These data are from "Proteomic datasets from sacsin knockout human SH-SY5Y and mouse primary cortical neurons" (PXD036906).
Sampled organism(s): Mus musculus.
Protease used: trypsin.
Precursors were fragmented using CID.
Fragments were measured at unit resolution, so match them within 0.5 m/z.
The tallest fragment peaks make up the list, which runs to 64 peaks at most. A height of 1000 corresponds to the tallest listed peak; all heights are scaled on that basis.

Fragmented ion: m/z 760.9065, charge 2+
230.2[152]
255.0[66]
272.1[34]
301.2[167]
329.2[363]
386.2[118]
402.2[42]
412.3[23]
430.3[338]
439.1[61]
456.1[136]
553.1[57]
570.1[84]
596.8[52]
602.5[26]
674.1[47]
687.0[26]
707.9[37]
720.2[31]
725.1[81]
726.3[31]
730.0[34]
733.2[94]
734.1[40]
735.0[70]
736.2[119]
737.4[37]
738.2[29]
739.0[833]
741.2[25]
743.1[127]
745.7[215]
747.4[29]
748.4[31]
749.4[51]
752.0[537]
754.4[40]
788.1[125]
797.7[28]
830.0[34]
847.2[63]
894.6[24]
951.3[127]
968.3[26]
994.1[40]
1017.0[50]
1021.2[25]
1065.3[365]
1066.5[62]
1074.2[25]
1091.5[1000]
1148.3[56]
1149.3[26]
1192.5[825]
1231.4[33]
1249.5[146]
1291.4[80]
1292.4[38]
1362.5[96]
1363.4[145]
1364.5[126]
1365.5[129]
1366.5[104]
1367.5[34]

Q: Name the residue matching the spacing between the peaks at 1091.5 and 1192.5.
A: The match is threonine (T): gap 101.0, residue mass 101.0.

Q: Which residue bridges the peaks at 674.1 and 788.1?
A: Observed 114.0, residue mass 114.0, matched to asparagine (N).

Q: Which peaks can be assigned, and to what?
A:
  272.1 y(2)+ +PR
  456.1 y(4)+ +PS
  570.1 y(5)+ +N
  733.2 y(6)+ +Y
  847.2 y(7)+ +N
  1091.5 y(9)+ +PF
  1192.5 y(10)+ +T
  596.8 y(10)++
  329.2 b(1)+ +[TMT6plex]-V
  430.3 b(2)+ +T
  674.1 b(4)+ +PF
  788.1 b(5)+ +N
  951.3 b(6)+ +Y
  1065.3 b(7)+ +N
  1249.5 b(9)+ +PS
  255.0 y(2)-NH3+
  439.1 y(4)-NH3+
  553.1 y(5)-NH3+
  1231.4 b(9)-H2O+
  301.2 a(1)+
  402.2 a(2)+
  752.0 precursor-H2O++
  734.1 y(6)+ isotope
  1066.5 b(7)+ isotope

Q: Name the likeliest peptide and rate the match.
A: [TMT6plex]-VTPFNYNPSPR
Posterior probability: 99%

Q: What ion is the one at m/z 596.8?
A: The peak at m/z 596.8 is assigned to y(10)++, which represents the last 10 residues (TPFNYNPSPR), charge 2+.

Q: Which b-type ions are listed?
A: b1, b2, b4, b5, b6, b7 and b9.

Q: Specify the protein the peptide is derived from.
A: Adenomatous polyposis coli protein (Apc, Q61315), residues 2783 to 2793.